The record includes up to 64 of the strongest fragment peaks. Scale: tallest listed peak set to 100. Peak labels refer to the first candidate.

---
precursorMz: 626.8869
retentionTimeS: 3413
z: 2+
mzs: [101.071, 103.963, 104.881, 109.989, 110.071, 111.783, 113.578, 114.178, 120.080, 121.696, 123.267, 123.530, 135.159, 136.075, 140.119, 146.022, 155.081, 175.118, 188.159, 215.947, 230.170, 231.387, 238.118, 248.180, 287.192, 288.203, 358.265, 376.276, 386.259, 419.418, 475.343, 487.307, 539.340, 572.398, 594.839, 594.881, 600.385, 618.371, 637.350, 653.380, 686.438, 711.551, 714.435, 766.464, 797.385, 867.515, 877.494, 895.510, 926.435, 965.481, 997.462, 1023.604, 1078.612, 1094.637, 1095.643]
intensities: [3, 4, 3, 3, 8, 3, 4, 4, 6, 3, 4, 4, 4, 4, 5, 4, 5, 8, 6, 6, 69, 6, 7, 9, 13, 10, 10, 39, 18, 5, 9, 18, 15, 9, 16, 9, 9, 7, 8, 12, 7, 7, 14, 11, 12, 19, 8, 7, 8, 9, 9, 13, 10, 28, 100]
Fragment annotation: y1 +K[+229.1629] (376.276) | y2 +Y (539.340) | y3 +N (653.380) | y4 +I (766.464) | y5 +T (867.515) | b1 +[+229.1629]-G (287.192) | b2 +V (386.259) | b3 +T (487.307) | b4 +I (600.385) | b5 +N (714.435) | b6 +Y (877.494) | a2 (358.265) | a4 (572.398) | a5 (686.438) | prec-17(2+) (618.371) | imm(Y) (136.075) | whole tag (230.170)
Match: [+229.1629]-GVTINYK[+229.1629], confident, 99%
Calculated monoisotopic mass: 1251.7593 Da
Precursor mass error: -0.0 ppm
Matched intensity: 43%
Backbone bonds with an ion: 6 of 6
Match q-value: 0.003
Peptide ends: one end was not made by the enzyme
Residues the ladder does not order: none

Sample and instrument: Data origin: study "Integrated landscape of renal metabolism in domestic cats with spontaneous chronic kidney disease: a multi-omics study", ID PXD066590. Biological source: Felis catus. Sample details: material: kidney cortex. Digestion of the proteins employed trypsin. Spectra were acquired on Orbitrap Fusion Lumos.